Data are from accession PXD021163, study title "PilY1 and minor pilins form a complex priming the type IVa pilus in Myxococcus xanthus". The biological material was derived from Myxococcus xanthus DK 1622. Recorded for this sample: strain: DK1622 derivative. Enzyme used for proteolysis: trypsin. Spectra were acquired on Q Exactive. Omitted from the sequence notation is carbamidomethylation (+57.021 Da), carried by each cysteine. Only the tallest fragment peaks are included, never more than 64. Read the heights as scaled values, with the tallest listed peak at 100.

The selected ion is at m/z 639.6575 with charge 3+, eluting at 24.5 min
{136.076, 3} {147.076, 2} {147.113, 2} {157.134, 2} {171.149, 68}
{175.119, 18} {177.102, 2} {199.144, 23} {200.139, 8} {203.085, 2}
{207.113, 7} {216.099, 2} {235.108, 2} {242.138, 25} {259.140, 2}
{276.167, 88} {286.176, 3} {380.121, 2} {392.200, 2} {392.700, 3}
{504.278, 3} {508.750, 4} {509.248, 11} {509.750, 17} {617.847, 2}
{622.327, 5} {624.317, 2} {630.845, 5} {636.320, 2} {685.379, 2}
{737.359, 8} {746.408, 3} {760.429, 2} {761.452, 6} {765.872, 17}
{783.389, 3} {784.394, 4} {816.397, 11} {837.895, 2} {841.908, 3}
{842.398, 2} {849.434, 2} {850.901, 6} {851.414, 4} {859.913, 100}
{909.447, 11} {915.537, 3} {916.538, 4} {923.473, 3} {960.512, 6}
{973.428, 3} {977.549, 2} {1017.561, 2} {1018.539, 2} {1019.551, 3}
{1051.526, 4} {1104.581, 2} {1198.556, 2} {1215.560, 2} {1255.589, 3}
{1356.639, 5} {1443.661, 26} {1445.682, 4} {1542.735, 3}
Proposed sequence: VVSTGPETERDLELDTR (confident, 99%)
Modified residues: none
Elemental formula: C79H133N23O32
Share of listed intensity explained: 63%
Source protein: TonB family protein (MXAN_0821, Q1DE39)
Protein positions: 468-484
Ion assignments: 859.913 = y15^2+ | 276.167 = y2 | 171.149 = a2 | 199.144 = b2 | 175.119 = y1 | 765.872 = y13^2+ | 816.397 = y14^2+ | 909.447 = y16^2+ | 737.359 = y12^2+ | 850.901 = y15-H2O^2+ | 504.278 = y4 | 746.408 = y6 | 286.176 = b3 | 259.140 = y2-NH3 | 624.317 = y10^2+